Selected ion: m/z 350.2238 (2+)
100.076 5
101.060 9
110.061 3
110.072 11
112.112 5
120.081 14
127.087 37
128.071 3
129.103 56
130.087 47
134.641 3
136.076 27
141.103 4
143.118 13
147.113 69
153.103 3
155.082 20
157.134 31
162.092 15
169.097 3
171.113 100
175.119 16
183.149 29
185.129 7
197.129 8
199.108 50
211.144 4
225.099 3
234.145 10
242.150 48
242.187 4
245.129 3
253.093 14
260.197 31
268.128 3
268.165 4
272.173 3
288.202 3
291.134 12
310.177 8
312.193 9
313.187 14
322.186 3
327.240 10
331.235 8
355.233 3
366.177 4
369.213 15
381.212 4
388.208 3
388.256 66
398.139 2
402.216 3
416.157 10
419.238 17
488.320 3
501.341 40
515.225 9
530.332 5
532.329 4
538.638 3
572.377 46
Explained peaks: {"a1": 100.076, "b1": 128.071, "y1-H2O": 129.103, "y1-NH3": 130.087, "y1": 147.113, "internal-AI-CO": 157.134, "a2": 171.113, "internal-AI": 185.129, "b2": 199.108, "internal-AIG": 242.150, "y2-H2O": 242.187, "y2": 260.197, "b3": 312.193, "internal-AIGA": 313.187, "y3": 331.235, "internal-IGAL": 355.233, "b4": 369.213, "y4": 388.256, "y5": 501.341, "y6": 572.377}
Possible sequences: {"[Delta:H(2)C(2)]-TAIGALK": "good"}
Modifications: an acetaldehyde adduct on the N-terminus | Error: +0.5 ppm | Matched intensity: 64% | Backbone bonds with an ion: 6 of 6 | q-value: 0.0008 | Protein: 26S proteasome non-ATPase regulatory subunit 13 (PSMD13, Q9UNM6) | Protein positions: 116-122 | Species: Homo sapiens | Observed mass: 698.433 Da | Residues the ladder does not order: none

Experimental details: Origin (species): Homo sapiens. The study screens for proteins that interact with the proteasome in human HCT116 cells. Cells with an endogenous PSMD6-EGFP-3xFLAG knock-in and untagged wild-type cells were formaldehyde cross-linked, and proteasome complexes were affinity-purified with anti-FLAG beads for LC-MS/MS, with wild type as the background control. The sample: strain: HCT116; material: cells; genotype: PSMD6-EGFP-3xFLAG knock-in (homozygous); treatment: formaldehyde cross-linking 0.2%; extract: anti-FLAG pull-down, FLAG peptide elution. Protease used: trypsin. MS/MS on Q Exactive, fragmentation by HCD.